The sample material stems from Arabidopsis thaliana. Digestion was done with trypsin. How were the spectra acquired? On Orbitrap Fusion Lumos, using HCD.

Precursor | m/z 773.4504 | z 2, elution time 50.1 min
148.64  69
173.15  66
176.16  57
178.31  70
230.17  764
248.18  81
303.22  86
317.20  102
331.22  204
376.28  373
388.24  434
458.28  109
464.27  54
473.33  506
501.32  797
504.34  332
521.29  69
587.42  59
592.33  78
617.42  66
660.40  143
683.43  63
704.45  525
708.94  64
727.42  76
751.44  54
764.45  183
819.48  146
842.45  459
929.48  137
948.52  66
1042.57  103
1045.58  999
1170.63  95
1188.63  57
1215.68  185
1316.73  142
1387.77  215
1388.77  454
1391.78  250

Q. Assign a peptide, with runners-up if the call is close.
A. (tmt)-TGLPEDSIQK(tmt) - 99%

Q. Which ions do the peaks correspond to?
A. 1045.58 (y7) | 501.32 (b3) | 230.17 (tag ion) | 704.45 (y4) | 473.33 (a3) | 842.45 (b6) | 388.24 (b2) | 376.28 (y1) | 504.34 (y2) | 331.22 (b1) | 1215.68 (y9) | 764.45 (precursor-H2O++) | 819.48 (y5) | 929.48 (b7) | 1042.57 (b8) | 1170.63 (b9) | 303.22 (a1) | 727.42 (b5) | 948.52 (y6) | 617.42 (y3)

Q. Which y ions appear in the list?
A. y1, y2, y3, y4, y5, y6, y7 and y9.

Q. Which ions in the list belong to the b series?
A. b1, b2, b3, b5, b6, b7, b8 and b9.